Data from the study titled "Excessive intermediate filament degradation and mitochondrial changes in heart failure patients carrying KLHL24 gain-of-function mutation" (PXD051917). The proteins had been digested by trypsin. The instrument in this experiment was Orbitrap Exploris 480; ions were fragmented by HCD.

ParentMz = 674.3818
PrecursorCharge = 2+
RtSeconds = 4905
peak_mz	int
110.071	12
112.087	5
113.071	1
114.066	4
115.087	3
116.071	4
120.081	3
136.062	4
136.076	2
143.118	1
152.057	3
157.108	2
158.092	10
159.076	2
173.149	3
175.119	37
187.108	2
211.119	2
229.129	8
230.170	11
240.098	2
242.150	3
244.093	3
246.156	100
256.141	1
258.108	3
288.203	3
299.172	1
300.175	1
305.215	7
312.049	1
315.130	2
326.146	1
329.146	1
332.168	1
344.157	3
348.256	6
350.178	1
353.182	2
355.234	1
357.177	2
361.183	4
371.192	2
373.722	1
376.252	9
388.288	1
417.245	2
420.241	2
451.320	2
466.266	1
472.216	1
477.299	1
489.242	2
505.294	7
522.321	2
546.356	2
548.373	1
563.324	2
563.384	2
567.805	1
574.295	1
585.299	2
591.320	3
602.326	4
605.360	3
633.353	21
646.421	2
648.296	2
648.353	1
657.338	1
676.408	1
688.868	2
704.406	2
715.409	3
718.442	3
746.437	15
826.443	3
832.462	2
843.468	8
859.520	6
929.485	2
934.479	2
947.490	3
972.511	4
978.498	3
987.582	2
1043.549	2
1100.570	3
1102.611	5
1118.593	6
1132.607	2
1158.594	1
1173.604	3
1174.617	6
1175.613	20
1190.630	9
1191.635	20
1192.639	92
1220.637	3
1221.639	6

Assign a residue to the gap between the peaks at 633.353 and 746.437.
A difference of 113.084 is observed; it matches leucine or isoleucine (L/I), residue mass 113.084.

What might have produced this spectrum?
- [TMTpro]-AEQLLQDAR: near certain, 99%

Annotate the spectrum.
[(112.09, "imm. R-NH3"), (157.11, "y1-H2O"), (158.09, "y1-NH3"), (175.12, "y1"), (229.13, "y2-NH3"), (240.10, "EQ-H2O internal"), (242.15, "QL internal"), (244.09, "QD internal"), (246.16, "y2"), (258.11, "EQ internal"), (305.22, "intact tag"), (315.13, "QDA internal"), (344.16, "y3-NH3"), (348.26, "a1"), (353.18, "EQL-H2O internal"), (355.23, "QLL internal"), (357.18, "LQD internal"), (361.18, "y3"), (371.19, "EQL internal"), (376.25, "b1"), (472.22, "y4-NH3"), (477.30, "a2"), (489.24, "y4"), (505.29, "b2"), (585.30, "y5-NH3"), (602.33, "y5"), (605.36, "a3"), (633.35, "b3"), (715.41, "y6"), (718.44, "a4"), (746.44, "b4"), (826.44, "y7-NH3"), (843.47, "y7"), (859.52, "b5"), (972.51, "y8"), (987.58, "b6"), (1102.61, "b7")]

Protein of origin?
Laminin subunit beta-2 (LAMB2, P55268), residues 1583 to 1591.